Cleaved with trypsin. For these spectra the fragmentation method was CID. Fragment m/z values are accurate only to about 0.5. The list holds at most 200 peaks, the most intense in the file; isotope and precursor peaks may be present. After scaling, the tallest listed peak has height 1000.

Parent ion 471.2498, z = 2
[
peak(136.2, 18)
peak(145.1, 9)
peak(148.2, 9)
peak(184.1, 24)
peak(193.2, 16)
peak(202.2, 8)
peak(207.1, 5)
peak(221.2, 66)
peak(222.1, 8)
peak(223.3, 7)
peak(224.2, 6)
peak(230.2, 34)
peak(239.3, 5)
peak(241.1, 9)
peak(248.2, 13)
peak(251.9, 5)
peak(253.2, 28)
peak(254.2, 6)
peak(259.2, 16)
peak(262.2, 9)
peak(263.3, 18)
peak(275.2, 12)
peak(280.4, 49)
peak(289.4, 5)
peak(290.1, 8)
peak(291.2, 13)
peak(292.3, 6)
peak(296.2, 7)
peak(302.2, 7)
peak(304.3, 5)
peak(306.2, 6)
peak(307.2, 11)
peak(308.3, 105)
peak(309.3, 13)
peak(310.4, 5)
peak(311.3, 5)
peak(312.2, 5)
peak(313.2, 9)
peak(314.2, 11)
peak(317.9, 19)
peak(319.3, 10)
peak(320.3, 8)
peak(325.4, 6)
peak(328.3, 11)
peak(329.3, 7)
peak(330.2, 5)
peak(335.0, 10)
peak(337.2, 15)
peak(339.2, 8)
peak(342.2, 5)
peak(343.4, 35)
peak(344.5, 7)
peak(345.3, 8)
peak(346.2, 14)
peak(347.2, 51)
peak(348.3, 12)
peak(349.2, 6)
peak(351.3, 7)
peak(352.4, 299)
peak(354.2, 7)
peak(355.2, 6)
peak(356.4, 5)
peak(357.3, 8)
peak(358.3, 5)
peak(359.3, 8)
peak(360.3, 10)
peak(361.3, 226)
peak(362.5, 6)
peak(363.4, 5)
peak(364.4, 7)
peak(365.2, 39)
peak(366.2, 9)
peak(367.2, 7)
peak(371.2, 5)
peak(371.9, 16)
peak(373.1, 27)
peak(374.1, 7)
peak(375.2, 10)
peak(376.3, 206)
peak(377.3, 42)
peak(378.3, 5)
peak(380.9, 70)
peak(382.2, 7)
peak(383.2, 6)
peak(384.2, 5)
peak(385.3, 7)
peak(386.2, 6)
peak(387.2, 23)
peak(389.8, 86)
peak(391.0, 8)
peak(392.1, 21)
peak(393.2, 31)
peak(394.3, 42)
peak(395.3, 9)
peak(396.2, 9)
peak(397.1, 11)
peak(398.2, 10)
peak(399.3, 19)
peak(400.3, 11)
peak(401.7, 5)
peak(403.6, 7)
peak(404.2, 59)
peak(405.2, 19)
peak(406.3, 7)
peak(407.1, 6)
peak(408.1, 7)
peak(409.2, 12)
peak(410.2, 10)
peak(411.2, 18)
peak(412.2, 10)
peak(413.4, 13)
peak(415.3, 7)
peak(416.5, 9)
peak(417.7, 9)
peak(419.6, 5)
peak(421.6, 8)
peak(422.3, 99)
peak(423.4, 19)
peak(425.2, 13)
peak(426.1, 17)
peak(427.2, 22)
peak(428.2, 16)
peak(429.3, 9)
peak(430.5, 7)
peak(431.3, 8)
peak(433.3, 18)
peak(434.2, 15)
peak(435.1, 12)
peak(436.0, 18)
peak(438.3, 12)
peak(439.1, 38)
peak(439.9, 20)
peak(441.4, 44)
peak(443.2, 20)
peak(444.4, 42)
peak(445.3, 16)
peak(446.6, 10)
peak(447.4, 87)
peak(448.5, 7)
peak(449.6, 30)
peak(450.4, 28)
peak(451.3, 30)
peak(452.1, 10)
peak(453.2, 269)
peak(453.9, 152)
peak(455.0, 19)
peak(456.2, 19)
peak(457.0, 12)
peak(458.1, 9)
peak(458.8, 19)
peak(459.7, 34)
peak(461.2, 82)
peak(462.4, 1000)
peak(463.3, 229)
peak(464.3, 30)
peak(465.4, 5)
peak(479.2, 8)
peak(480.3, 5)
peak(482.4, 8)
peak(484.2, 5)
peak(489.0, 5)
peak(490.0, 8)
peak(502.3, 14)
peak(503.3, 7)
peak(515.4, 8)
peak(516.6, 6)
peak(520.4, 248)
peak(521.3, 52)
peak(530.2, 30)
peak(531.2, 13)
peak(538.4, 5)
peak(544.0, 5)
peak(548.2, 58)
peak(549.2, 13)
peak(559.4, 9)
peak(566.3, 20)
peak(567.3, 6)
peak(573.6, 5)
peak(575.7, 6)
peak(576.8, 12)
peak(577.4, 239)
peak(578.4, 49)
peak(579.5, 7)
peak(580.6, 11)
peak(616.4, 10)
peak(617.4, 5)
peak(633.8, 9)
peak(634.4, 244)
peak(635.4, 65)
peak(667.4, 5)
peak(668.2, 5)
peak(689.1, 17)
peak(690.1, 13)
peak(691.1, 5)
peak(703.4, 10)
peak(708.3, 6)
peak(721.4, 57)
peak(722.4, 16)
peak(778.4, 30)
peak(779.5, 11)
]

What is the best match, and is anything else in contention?
YGSGGGSK(tmt) - 0.99

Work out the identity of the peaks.
b2 = 221.2; b3 = 308.3; b4-H2O = 347.2; y6-H2O^2+ = 352.4; y6^2+ = 361.3; b4 = 365.2; b4 isotope = 366.2; y1 = 376.3; y1 isotope = 377.3; y7^2+ = 389.8; b5-H2O = 404.2; b5-H2O isotope = 405.2; b5 = 422.3; b5 isotope = 423.4; a6 = 451.3; b6-H2O = 461.2; precursor-H2O^2+ = 462.4; y2 = 463.3; y2 isotope = 464.3; y3 = 520.4; y3 isotope = 521.3; b7-H2O = 548.2; b7-H2O isotope = 549.2; y4 = 577.4; y4 isotope = 578.4; y5 = 634.4; y5 isotope = 635.4; y6 = 721.4; y6 isotope = 722.4; y7 = 778.4; y7 isotope = 779.5

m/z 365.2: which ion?
Peak at m/z 365.2, assigned b4: the first 4 residues (YGSG), charge 1+.

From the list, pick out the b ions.
b2, b3, b4 and b5.